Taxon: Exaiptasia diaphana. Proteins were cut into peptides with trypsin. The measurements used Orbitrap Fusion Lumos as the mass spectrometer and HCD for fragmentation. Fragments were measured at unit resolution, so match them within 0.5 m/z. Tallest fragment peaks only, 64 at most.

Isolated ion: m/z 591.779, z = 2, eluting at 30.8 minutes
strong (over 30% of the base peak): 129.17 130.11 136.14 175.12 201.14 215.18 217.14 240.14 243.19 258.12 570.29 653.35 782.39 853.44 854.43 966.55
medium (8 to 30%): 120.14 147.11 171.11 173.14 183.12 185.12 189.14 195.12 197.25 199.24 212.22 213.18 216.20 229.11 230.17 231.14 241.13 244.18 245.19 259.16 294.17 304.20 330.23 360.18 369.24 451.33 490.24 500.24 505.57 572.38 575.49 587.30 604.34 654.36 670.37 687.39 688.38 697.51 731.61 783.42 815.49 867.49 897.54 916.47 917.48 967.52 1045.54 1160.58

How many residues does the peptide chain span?
It contains 10 residues.

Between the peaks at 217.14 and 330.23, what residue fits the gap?
The match is leucine or isoleucine (L/I): gap 113.09, residue mass 113.08.

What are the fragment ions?
120.14 -> Imm-F, 129.17 -> y1-H2O, 147.11 -> y1, 189.14 -> a2, 217.14 -> b2, 294.17 -> y2, 330.23 -> b3, 653.35 -> y5, 654.36 -> y5 isotope, 782.39 -> y6, 783.42 -> y6 isotope, 853.44 -> y7, 854.43 -> y7 isotope, 966.55 -> y8, 967.52 -> y8 isotope

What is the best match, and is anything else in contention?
{"TDLAETEEFK": "very strong, 99%"}

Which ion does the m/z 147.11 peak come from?
At m/z 147.11: y1, corresponding to the last residue (K), charge 1+.

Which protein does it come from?
Tubulin-specific chaperone A (A0A913X1I7), residues 90 to 99.